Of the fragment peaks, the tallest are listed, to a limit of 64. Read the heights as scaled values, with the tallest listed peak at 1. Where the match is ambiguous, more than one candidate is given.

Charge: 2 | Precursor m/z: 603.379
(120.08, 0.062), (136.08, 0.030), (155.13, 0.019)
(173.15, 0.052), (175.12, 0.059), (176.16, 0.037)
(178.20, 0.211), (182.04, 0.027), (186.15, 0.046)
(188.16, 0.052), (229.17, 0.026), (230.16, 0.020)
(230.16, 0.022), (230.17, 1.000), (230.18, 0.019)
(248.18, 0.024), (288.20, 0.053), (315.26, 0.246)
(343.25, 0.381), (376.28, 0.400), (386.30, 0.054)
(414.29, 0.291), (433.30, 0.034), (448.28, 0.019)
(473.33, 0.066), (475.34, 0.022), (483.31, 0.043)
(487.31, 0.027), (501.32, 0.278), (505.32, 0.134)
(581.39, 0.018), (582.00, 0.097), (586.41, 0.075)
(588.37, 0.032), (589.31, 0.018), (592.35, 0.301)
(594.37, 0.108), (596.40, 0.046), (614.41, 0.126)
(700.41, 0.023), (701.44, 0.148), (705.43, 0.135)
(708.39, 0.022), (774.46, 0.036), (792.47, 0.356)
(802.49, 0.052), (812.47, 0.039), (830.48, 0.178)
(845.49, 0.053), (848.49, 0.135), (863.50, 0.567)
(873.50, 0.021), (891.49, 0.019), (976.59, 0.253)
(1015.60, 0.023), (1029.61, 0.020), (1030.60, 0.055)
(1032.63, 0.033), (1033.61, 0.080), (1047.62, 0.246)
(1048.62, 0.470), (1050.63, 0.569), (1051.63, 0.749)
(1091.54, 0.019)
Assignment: (tmt)-LASLSEK(tmt) 99%
Calculated mass: 1204.7433 Da
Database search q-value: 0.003
Taxon: Mus musculus
Precursor neutral mass: 1204.743 Da
Marked peaks:
230.17: intact tag
315.26: a1
343.25: b1
376.28: y1
386.30: a2
414.29: b2
473.33: a3
483.31: b3-18
487.31: y2-18
501.32: b3
505.32: y2
586.41: a4
592.35: y3
594.37: precursor-18(2+)
596.40: b4-18
614.41: b4
701.44: b5
705.43: y4
774.46: y5-18
792.47: y5
802.49: a6
812.47: b6-18
830.48: b6
845.49: y6-18
863.50: y6

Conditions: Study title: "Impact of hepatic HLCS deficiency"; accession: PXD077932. Derived from Mus musculus. Peptides were produced with trypsin as the protease. Fragmentation was carried out by HCD, with Orbitrap Fusion Lumos as the instrument.